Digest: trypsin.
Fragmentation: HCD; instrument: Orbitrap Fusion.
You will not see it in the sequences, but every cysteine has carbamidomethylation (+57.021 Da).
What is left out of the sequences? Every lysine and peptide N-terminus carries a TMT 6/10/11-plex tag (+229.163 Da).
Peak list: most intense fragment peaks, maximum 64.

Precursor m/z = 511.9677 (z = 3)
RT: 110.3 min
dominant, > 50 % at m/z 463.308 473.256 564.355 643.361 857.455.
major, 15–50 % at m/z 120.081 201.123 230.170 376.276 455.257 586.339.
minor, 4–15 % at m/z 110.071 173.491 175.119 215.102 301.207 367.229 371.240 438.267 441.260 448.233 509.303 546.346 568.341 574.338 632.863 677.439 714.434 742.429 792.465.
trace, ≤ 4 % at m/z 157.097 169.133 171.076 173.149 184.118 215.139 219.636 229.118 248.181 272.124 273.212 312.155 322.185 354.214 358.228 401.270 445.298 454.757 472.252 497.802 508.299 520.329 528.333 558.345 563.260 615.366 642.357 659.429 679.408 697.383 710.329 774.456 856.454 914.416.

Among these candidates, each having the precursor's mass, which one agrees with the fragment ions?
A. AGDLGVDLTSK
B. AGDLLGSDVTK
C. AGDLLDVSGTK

A, i.e. AGDLGVDLTSK. Match counts for b and y ions: 12 for A, 5 for B and 5 for C.

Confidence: 0.99
Identified fragments: {"376.276": "y(1)", "463.308": "y(2)", "564.355": "y(3)", "677.439": "y(4)", "792.465": "y(5)", "301.207": "b(1)", "358.228": "b(2)", "473.256": "b(3)", "586.339": "b(4)", "643.361": "b(5)", "742.429": "b(6)", "857.455": "b(7)", "445.298": "y(2)-18", "546.346": "y(3)-18", "659.429": "y(4)-18", "774.456": "y(5)-18", "273.212": "a(1)", "558.345": "a(4)", "615.366": "a(5)", "714.434": "a(6)", "157.097": "GV internal", "201.123": "DL-28 internal", "215.102": "VD internal", "215.139": "LT internal", "229.118": "DL internal", "272.124": "GVD internal", "230.170": "cleaved tag"}